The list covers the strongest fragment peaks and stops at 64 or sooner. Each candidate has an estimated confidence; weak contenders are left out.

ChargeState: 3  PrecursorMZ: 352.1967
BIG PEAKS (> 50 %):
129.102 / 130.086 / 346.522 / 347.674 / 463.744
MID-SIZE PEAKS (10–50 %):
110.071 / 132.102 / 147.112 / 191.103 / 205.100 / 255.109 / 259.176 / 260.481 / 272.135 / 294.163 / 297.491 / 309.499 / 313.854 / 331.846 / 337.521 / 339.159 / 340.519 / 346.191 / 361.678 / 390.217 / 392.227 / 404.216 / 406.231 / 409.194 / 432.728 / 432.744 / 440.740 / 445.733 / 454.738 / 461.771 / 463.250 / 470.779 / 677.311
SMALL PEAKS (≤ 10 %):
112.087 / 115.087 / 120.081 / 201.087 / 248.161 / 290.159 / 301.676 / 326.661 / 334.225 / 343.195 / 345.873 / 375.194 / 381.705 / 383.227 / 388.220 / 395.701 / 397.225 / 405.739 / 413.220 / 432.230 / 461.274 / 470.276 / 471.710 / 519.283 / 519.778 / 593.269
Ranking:
1. DRHERITK 99%
PTMs: none
Molecular formula: C43H75N17O14
Precursor mass error: +0.3 ppm
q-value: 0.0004
Protein match: Vacuolar protein sorting-associated protein 51 homolog (VPS51, Q9UID3)
Protein positions: 159-166
Measured neutral mass: 1053.568 Da
Stretches of unproven order: none
What each peak is: [(110.07, "immonium H"), (112.09, "immonium R-NH3"), (129.10, "y1-H2O"), (130.09, "y1-NH3"), (147.11, "y1"), (205.10, "b3 2+"), (248.16, "y2"), (255.11, "b2-NH3"), (259.18, "y4 2+"), (272.14, "b2"), (313.85, "y7 3+"), (339.16, "b5-NH3 2+"), (346.19, "parent-H2O 3+"), (346.52, "parent-NH3 3+"), (347.67, "b5 2+"), (392.23, "y6 2+"), (395.70, "b6-NH3 2+"), (404.22, "b6 2+"), (409.19, "b3"), (445.73, "b7-H2O 2+"), (454.74, "b7 2+"), (461.27, "y7-H2O 2+"), (470.28, "y7 2+"), (677.31, "b5-NH3")]

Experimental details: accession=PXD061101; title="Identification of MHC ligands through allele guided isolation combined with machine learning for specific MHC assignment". The sample was prepared from Homo sapiens. The sample: strain: LP-1; material: cell line MHC class I immunopeptides; extract: 50% acetonitrile C18 elution. Sample preparation did not include digestion with a protease. The measurements used Q Exactive as the mass spectrometer and HCD for fragmentation.